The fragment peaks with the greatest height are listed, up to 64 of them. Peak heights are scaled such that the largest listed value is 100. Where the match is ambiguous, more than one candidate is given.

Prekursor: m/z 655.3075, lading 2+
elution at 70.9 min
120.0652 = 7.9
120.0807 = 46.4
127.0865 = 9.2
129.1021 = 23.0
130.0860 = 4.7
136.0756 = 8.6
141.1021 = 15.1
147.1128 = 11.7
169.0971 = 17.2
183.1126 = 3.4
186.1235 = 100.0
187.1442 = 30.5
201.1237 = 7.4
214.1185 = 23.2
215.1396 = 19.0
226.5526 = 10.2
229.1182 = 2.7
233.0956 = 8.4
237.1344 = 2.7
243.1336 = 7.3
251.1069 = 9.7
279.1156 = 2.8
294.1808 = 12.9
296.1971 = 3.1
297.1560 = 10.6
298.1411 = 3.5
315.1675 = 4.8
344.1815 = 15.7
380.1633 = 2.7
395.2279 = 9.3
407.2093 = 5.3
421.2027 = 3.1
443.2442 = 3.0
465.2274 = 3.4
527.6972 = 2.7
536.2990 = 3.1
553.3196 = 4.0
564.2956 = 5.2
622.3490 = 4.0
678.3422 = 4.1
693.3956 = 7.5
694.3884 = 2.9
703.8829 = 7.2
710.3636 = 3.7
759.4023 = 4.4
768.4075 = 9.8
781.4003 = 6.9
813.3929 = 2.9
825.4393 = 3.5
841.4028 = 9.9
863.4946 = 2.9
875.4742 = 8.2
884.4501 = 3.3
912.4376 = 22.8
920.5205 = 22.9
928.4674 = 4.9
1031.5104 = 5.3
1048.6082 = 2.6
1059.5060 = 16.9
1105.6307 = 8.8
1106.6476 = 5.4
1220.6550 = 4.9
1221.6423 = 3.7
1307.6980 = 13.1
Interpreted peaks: 120.0652 y1, 251.1069 y2, 465.2274 b4, 564.2956 b5, 678.3422 b6, 841.4028 b7, 421.2027 b7^2+, 912.4376 b8, 1059.5060 b9, 233.0956 y2-H2O, 380.1633 y3-H2O, 536.2990 a5, 1031.5104 a9, 710.3636 internal PVHVNY, 120.0807 Imm-F, 136.0756 Imm-Y
Peptide call: MPVHVNYAFMT
Assignment confidence: secure
Formula: C60H88N14O15S2
Monoisotopic mass: 1308.5995 Da
Error: +0.7 ppm
Share of listed intensity explained: 25%
Bond coverage: 7 of 10
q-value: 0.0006
Species: Fervidobacterium pennivorans
Observed mass: 1308.600 Da
Cleavage: one end was not made by the enzyme
Residues whose order the peaks leave open: M1-H4

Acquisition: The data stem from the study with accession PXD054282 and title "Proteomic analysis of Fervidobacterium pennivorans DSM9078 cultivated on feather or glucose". Sampled organism(s): Fervidobacterium pennivorans DSM 9078. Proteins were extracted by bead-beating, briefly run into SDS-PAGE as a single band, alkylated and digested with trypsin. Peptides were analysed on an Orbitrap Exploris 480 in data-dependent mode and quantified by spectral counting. The sample: strain: DSM 9078; genome: CP003260. Digest: trypsin. Instrument: Orbitrap Exploris 480.